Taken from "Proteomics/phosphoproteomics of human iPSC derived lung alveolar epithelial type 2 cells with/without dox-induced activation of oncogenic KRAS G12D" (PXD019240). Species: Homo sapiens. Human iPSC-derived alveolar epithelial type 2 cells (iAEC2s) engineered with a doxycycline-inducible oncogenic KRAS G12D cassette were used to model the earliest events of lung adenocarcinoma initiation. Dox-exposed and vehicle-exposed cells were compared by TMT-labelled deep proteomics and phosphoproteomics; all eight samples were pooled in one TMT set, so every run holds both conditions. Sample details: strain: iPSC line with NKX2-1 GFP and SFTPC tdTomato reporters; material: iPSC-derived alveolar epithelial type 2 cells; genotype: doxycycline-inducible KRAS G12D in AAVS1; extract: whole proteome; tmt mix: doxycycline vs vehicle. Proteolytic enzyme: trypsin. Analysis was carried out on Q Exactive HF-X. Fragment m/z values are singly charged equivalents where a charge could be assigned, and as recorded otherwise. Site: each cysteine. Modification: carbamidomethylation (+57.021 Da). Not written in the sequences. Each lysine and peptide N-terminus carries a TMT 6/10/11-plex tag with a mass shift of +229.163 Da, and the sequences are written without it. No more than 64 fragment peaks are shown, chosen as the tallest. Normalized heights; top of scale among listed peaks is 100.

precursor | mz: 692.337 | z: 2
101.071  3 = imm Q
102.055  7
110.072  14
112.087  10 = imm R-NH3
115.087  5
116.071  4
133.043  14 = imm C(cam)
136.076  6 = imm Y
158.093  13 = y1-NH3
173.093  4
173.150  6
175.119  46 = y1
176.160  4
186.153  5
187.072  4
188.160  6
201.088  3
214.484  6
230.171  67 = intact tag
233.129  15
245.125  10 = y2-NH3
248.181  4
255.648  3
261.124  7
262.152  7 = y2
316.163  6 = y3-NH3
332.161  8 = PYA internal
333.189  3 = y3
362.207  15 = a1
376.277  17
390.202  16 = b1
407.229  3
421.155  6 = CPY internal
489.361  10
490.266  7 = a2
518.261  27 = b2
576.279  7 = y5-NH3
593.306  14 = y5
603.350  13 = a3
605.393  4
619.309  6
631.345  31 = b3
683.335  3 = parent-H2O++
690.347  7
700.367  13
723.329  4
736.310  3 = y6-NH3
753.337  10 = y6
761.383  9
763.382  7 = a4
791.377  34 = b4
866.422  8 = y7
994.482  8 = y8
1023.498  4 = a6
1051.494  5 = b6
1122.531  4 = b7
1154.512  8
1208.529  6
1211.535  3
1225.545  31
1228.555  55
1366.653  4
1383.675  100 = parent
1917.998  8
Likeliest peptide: CQICPYASR
Conf.: 0.50
Competing matches: CQLCPYASR [0.50]